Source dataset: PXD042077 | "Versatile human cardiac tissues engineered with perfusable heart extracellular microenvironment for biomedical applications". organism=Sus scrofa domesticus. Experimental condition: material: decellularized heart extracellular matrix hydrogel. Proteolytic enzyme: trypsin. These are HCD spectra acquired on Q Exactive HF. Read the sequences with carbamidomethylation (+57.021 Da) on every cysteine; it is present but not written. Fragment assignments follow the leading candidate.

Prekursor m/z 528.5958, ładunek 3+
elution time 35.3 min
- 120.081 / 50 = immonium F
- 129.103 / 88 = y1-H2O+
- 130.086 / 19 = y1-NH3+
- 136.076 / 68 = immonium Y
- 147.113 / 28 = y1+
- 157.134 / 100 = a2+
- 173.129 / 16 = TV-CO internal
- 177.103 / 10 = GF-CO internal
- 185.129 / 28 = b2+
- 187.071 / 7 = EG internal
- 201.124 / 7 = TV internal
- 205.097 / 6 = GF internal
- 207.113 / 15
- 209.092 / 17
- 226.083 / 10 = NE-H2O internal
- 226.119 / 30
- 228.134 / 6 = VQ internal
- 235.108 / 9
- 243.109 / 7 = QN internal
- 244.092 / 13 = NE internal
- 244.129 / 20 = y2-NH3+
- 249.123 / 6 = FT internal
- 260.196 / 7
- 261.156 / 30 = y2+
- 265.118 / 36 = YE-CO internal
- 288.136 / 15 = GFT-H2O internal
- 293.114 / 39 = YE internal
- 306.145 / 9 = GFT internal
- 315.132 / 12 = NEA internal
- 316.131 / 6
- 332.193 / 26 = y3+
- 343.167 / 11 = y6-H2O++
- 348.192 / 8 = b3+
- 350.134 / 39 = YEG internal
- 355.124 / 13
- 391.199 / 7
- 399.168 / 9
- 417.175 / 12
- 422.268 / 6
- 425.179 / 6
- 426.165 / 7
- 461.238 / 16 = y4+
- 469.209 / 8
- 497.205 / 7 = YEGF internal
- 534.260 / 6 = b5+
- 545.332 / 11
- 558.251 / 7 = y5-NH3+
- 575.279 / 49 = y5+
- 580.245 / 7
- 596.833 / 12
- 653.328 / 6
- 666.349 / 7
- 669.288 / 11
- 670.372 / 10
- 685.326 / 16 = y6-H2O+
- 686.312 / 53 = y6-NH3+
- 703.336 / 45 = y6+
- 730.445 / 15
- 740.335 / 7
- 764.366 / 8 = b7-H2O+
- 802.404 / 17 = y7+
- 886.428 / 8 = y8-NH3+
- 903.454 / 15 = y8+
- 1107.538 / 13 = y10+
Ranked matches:
1. AIYEGFTVQNEANK (prob. 0.99)
Chemical formula: C70H106N18O24
Monoisotopic mass: 1582.7627 Da
Precursor error: +1.8 ppm
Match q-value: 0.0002
Measured neutral mass: 1582.766 Da